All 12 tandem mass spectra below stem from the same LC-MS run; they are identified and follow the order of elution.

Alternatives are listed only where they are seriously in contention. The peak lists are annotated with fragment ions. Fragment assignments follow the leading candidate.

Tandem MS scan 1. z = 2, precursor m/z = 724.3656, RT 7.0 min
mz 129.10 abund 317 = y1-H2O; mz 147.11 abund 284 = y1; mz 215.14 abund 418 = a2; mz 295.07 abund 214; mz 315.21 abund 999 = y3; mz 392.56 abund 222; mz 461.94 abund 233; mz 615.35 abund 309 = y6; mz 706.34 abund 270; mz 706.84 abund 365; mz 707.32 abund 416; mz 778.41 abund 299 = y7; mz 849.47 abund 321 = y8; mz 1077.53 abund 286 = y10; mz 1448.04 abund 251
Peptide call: ELQNNAYGKDPAK - 90%
Modified residues: none; Explained intensity: 62%; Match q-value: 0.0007

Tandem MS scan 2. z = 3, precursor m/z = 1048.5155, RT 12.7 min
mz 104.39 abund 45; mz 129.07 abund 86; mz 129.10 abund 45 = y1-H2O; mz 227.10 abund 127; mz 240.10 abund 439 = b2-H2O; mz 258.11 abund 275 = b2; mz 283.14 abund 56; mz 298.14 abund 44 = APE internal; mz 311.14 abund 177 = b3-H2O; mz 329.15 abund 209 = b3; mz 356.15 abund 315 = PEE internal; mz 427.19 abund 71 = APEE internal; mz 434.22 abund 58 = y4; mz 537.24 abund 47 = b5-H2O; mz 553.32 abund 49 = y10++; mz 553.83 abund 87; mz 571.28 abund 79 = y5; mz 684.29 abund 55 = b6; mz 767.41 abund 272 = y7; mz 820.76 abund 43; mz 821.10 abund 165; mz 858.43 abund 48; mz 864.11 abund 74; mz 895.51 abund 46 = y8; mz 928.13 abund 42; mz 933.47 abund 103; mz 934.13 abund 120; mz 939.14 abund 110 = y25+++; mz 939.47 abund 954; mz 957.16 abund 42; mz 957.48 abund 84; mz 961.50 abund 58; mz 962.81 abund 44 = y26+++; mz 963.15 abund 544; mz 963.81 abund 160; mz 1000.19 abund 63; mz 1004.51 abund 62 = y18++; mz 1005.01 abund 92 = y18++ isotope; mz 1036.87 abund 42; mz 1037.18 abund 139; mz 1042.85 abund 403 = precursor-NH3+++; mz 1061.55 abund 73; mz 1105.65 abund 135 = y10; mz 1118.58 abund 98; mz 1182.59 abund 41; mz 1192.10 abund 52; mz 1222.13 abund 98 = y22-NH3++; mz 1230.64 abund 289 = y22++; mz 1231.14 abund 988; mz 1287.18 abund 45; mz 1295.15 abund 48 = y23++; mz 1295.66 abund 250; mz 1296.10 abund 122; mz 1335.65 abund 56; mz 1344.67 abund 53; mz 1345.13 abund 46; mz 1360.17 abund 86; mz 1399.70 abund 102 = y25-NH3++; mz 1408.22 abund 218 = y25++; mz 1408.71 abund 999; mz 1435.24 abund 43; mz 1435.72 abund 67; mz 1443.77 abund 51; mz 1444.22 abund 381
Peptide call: EQAPEEPQNLSTNRDEAEPLKPVHTGEK - 90%
Modified residues: none; Explained intensity: 37%; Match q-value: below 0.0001

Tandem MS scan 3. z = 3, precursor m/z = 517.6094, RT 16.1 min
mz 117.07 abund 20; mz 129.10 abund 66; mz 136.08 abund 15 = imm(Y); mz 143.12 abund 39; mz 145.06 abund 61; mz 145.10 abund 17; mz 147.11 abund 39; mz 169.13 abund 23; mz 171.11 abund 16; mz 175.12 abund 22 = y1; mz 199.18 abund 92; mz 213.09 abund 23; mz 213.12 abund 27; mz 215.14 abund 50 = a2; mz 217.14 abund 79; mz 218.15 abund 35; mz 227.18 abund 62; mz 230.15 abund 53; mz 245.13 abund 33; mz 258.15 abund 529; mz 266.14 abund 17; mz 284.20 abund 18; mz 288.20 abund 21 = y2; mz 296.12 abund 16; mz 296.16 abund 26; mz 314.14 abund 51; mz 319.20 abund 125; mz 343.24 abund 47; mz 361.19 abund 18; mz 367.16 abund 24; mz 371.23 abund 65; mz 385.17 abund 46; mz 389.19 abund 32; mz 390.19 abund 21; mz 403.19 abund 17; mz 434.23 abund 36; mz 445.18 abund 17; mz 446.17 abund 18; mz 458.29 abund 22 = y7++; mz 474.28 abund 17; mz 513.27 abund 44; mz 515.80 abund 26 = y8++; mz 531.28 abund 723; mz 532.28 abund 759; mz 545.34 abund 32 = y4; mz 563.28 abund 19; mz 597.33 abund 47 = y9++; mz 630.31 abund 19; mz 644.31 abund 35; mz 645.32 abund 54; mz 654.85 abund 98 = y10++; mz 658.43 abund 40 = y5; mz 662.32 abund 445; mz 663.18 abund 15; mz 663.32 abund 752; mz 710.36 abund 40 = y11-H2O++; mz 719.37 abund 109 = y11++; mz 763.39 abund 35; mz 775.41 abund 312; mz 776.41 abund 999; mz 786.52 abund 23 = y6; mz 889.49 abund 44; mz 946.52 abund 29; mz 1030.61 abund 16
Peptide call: IEDYDEKIEKLR - 90%
Modified residues: none; Explained intensity: 8%; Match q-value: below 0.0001
Probable co-eluting peptide: SGIIMPDTAK (2+, m/z 516.78): b2 145.06, y1 147.11, y2 218.15, b3 258.15, y3 319.20, b4 371.23, y4 434.23, y5 531.28, y6 662.32, y7 775.41

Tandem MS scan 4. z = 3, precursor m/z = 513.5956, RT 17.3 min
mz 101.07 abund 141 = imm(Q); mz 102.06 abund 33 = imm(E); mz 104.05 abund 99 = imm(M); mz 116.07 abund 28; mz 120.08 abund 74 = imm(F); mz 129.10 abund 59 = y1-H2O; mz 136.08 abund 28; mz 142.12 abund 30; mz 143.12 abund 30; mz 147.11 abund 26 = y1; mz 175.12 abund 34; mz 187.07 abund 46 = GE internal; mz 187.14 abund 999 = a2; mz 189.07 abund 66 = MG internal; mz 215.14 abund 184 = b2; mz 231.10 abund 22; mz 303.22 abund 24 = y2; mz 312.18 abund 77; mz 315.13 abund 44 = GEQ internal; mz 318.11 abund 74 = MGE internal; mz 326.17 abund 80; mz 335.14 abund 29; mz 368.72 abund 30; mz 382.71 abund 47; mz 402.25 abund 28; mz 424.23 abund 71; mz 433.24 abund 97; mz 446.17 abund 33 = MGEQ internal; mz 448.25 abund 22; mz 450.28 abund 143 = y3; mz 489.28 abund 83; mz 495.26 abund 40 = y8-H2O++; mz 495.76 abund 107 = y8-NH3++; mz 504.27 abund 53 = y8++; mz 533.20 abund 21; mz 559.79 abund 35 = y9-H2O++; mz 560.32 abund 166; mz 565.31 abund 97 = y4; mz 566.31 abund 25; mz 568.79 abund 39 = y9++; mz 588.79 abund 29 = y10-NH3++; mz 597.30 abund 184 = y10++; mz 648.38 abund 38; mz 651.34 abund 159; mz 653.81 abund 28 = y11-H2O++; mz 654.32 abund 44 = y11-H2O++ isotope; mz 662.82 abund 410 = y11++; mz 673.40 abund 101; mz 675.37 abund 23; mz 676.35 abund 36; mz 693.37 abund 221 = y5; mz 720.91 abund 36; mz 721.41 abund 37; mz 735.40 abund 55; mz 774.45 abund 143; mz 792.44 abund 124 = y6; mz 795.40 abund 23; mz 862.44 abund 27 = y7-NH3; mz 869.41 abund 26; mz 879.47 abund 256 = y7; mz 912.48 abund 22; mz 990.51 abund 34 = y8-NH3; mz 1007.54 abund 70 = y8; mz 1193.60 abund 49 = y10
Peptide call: TIMGEQSVQDFRK - 99%
Modified residues: none; Explained intensity: 70%; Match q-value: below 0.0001

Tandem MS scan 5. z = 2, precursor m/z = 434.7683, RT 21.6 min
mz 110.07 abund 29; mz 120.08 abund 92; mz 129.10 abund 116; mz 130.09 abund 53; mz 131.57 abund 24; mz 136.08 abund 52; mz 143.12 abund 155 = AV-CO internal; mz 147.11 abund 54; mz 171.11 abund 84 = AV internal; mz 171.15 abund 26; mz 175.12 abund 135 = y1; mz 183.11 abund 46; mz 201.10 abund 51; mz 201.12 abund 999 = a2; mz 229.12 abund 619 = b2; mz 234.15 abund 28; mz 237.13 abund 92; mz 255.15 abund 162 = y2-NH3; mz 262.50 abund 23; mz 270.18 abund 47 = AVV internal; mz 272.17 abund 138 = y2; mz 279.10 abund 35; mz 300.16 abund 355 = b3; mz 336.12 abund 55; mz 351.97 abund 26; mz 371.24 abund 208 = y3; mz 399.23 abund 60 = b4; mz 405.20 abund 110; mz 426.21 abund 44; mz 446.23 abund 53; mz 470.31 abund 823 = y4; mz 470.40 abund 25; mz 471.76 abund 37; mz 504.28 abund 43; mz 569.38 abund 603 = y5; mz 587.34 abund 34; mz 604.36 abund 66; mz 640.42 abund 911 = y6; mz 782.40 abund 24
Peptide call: DLAVVVPR - 99%
Modified residues: none; Explained intensity: 81%; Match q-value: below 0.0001

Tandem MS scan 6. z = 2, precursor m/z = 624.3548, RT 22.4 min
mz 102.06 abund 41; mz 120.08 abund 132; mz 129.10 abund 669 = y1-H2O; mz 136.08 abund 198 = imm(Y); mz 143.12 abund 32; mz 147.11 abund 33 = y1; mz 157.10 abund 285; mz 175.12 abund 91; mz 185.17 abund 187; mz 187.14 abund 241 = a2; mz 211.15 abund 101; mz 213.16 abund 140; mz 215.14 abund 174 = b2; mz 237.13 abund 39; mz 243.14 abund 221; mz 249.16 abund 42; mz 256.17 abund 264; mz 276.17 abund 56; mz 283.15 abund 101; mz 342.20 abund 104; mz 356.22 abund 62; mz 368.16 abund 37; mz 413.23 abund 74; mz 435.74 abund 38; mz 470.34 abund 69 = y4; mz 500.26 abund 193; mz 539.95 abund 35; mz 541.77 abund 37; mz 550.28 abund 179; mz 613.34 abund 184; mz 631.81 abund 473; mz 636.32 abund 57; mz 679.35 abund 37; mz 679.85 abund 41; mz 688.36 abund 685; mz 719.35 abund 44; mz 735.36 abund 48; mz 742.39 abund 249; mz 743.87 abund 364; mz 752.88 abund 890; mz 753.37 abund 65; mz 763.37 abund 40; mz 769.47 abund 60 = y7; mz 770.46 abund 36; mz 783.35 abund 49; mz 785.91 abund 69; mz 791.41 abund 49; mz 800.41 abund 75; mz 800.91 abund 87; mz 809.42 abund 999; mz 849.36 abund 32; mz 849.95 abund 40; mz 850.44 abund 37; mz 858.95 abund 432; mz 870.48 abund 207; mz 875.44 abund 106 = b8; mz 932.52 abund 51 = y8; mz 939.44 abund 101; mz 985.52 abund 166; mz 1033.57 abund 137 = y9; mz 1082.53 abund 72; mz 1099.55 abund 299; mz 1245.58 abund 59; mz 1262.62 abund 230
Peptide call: TITYNGQPLLK - 90%
Modified residues: none; Explained intensity: 17%; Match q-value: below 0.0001
Probable co-eluting peptide: GVVLELYNDKELSHTR (3+, m/z 625.00): b2 157.10, y1 175.12, b3 256.17, y2 276.17, y3 413.23, y4 500.26, y5 613.34, y6 742.39, y7 870.48, y8 985.52, y9 1099.55, y10 1262.62

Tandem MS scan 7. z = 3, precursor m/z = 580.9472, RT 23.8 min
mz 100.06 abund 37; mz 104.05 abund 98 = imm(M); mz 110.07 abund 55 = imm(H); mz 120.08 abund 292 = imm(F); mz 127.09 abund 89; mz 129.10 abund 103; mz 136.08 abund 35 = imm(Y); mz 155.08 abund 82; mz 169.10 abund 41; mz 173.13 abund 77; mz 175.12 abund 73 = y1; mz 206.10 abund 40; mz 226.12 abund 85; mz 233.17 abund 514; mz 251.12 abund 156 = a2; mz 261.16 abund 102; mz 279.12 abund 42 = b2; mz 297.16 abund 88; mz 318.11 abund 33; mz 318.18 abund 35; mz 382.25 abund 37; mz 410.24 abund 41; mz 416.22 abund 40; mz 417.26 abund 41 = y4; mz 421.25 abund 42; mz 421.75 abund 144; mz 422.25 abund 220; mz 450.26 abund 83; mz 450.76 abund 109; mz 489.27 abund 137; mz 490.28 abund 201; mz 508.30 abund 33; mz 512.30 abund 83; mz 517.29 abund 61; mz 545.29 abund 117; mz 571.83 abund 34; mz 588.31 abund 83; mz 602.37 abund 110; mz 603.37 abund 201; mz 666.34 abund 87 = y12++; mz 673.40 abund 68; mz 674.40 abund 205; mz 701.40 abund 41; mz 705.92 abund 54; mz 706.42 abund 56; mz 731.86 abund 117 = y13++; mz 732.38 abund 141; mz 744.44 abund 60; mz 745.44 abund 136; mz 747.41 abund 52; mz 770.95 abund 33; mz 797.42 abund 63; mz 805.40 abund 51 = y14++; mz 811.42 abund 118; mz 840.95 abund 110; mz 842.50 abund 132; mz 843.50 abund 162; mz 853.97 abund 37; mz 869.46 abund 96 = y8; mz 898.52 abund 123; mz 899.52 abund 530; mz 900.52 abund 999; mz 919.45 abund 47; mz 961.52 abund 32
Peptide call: MFMGEYLHTVDGKGR - 90%
Modified residues: none; Explained intensity: 15%; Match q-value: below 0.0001
Probable co-eluting peptide: FIGPAAISQVR (2+, m/z 579.84): b2 261.16, b3 318.18, y5 602.37, y6 673.40, y7 744.44, y9 898.52

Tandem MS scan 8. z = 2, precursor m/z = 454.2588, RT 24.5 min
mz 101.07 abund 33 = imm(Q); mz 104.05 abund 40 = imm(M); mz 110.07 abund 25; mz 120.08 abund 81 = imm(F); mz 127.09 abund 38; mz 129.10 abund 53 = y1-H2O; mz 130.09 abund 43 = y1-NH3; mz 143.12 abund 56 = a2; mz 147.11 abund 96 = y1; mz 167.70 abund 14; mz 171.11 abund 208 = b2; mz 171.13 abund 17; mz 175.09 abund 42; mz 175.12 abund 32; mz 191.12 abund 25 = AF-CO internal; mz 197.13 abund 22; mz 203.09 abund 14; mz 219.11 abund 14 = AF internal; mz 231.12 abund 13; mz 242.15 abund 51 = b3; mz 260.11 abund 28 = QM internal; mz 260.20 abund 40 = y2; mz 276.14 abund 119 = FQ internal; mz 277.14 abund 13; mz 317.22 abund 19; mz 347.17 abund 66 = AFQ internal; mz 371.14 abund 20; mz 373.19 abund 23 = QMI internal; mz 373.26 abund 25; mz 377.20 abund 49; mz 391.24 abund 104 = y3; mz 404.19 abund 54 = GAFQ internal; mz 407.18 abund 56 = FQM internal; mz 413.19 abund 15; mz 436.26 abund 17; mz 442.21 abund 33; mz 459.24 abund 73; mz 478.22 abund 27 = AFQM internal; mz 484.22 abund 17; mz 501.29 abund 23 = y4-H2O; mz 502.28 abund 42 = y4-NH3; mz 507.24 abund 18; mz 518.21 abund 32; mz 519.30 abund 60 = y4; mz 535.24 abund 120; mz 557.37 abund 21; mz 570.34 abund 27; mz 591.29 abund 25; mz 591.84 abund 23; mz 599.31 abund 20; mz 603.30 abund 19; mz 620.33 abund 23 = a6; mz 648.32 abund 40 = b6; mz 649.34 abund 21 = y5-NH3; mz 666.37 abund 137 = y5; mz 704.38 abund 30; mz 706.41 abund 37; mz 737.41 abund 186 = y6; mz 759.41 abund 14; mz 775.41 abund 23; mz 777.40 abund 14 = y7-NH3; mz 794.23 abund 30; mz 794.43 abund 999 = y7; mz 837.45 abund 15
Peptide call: IGAFQMIK - 99%
Modified residues: none; Explained intensity: 74%; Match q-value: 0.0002

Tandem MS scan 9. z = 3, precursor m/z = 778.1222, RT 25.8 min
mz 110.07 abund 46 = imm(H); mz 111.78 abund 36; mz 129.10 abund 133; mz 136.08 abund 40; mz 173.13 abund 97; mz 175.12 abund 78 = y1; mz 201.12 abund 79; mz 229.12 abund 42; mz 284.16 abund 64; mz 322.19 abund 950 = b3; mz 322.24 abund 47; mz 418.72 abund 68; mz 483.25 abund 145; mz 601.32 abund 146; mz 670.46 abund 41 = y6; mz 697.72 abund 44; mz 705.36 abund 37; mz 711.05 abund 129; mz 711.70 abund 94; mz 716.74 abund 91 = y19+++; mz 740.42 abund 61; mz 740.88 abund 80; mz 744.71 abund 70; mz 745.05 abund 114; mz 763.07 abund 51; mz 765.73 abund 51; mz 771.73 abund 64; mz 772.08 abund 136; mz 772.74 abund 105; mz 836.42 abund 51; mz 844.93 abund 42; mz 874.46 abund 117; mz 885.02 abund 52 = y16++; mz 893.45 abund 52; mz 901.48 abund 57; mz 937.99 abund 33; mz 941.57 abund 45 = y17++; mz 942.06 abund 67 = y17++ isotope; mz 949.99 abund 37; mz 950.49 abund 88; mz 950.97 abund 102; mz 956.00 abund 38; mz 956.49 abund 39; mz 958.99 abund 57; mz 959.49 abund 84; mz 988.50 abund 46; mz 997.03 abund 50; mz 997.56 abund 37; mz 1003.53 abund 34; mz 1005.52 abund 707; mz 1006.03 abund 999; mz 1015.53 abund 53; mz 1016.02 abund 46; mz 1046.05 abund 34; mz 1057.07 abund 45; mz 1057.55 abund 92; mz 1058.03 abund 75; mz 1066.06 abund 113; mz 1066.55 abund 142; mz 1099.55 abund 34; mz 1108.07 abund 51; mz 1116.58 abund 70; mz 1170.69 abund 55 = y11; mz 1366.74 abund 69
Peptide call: IAHEIVEKNKGTENVVLIGIR - 90%
Modified residues: none; Explained intensity: 21%; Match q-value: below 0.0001

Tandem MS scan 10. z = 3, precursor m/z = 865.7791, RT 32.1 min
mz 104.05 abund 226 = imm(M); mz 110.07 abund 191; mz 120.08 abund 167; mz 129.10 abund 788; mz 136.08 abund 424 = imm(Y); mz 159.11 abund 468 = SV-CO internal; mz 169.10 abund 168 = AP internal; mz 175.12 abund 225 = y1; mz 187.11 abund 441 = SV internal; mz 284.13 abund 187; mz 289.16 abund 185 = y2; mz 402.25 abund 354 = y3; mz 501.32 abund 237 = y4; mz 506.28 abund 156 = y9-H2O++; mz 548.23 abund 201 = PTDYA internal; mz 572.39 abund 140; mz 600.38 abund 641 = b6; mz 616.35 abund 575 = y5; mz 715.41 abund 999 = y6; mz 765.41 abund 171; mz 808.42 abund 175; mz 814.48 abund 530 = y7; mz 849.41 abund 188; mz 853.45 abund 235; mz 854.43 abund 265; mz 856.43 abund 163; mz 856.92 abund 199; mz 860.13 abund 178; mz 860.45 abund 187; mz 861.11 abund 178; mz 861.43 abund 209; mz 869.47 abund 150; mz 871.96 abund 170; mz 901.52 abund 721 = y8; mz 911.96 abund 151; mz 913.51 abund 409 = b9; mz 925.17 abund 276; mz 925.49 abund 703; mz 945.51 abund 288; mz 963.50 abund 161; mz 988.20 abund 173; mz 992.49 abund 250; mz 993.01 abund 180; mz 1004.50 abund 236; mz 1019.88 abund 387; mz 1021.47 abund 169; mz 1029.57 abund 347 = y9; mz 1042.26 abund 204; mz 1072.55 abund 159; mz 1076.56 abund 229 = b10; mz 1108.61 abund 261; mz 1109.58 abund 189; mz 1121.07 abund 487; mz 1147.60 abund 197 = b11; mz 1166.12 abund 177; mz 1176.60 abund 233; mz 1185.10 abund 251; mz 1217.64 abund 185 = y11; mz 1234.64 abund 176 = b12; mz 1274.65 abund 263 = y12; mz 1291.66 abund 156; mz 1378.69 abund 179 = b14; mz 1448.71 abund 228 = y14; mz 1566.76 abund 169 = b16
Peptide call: KISSLAPTDYASSGGMQSVVDVLNR - 99%
Modified residues: none; Explained intensity: 50%; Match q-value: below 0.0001

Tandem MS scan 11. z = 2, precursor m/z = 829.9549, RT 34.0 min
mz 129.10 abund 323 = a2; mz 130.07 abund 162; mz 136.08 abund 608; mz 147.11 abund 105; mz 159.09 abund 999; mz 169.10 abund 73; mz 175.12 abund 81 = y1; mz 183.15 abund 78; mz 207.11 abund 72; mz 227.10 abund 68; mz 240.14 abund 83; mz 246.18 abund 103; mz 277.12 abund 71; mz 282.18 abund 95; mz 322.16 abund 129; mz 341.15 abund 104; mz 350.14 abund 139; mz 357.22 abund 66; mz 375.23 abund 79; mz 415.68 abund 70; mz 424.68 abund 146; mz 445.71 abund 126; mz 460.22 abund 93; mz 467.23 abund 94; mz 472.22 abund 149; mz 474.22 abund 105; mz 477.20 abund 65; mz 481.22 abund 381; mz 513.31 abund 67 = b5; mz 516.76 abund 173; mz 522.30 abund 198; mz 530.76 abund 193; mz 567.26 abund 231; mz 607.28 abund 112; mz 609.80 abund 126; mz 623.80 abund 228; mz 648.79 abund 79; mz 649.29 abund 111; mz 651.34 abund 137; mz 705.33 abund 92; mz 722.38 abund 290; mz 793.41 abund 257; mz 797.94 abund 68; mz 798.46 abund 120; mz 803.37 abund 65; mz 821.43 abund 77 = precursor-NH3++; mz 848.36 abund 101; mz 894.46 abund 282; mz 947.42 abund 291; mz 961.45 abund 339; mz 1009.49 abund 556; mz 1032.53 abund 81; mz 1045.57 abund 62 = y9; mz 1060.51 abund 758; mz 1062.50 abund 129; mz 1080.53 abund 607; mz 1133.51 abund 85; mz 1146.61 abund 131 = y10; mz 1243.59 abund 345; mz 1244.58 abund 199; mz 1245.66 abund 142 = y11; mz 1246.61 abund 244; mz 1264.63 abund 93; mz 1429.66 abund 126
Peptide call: GVEKVTDEALEILSR - 90%
Modified residues: none; Explained intensity: 7%; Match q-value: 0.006
Probable co-eluting peptide: IPENPHDSAVWYADTAAEFEVK (3+, m/z 830.39): y1 147.11, y2 246.18, y3 375.23, y4 522.30, y5 651.34, y6 722.38, y7 793.41, b7 803.37, y8 894.46, b9 961.45, y9 1009.49, b10 1060.51, y10 1080.53, y11 1243.59

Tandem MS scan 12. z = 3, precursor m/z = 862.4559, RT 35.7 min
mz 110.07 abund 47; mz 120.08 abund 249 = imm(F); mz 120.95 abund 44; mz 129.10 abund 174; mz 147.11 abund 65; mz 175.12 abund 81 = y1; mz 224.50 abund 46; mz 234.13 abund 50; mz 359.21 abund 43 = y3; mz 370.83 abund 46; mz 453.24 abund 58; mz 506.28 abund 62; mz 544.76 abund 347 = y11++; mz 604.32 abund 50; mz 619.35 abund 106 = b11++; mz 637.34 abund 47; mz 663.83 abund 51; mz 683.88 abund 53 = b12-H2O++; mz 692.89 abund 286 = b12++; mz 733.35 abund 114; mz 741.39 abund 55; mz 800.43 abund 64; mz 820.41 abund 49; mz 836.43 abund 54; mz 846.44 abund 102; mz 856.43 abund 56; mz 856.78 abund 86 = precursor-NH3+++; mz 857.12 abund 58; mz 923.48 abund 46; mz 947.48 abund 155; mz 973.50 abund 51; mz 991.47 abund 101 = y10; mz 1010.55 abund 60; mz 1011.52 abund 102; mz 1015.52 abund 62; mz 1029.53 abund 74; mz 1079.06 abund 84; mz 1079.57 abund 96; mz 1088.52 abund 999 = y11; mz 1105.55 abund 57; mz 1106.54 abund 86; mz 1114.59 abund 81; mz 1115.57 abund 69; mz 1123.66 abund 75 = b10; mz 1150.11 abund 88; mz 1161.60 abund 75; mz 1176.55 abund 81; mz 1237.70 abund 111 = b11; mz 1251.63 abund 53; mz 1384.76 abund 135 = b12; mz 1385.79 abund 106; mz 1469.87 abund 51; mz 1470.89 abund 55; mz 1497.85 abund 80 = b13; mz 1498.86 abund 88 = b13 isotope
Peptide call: ILQELREAGLNFIPGGGAENFSPR - 90%
Modified residues: none; Explained intensity: 50%; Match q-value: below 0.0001

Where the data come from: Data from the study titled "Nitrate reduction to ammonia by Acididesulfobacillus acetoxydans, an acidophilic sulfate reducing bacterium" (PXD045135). The analysed material came from Acididesulfobacillus acetoxydans. Recorded for this sample: strain: DSM 29876; material: cells; medium: anoxic basal medium with glycerol and yeast extract; time: mid-exponential phase; treatment: nitrate as electron acceptor (20 mM nitrate). The protease used was trypsin. For these measurements the instrument was Orbitrap Exploris 480 and fragmentation was done by HCD.